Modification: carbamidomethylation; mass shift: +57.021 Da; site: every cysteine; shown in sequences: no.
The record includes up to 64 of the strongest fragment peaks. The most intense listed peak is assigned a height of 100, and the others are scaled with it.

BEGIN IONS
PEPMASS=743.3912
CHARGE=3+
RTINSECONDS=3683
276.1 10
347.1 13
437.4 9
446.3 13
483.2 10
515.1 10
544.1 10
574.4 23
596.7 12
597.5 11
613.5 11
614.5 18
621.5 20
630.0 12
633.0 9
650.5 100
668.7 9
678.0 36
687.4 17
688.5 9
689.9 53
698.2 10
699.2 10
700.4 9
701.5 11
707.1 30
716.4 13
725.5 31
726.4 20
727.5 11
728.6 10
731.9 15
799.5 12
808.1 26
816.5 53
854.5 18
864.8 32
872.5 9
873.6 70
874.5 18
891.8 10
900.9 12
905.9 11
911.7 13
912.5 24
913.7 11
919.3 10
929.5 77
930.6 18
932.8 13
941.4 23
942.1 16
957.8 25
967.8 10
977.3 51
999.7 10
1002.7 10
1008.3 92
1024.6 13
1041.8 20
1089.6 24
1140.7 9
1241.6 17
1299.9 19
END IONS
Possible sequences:
1. NVTWLMALPISEGELQVAEK (0.99)
Formula: C100H162N24O31S; Theoretical neutral mass: 2227.1559 Da; Share of listed intensity explained: 58%; Backbone bonds with an ion: 14 of 19; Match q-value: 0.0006; Protein: Immunity protein YqcF (yqcF, P45941); Protein positions: 147-166; Order taken from the database: N1-V2, M6-L8, P9-I10, G13-E14
Fragment annotation:
650.5: y12²⁺
1008.3: y18²⁺
929.5: b8
873.6: y8
816.5: y7 or b7
977.3: b18²⁺
864.8: y16²⁺
707.1: y13²⁺ or b13²⁺
808.1: y15²⁺
957.8: y17²⁺
912.5: b8-NH3
1089.6: y10
574.4: y5
1041.8: b19²⁺
1299.9: y12
874.5: y8 iso1
930.6: b8 iso1
687.4: y6
446.3: y4
347.1: y3
913.7: b8-NH3 iso1
1002.7: y9
276.1: y2
688.5: y6 iso1
437.4: y8²⁺

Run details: The sample derives from Bacillus subtilis subsp. subtilis str. 168. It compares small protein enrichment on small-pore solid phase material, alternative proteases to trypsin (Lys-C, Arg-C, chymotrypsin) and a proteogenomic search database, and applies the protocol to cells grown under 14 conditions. Recorded for this sample: strain: 168 trp+; material: cells (intracellular proteins); extract: Lys-C digest; method: LTQ Orbitrap Elite, CID. The proteins had been digested by trypsin. Fragmentation by CID. Low-resolution MS/MS; allow 0.5 m/z on fragment masses.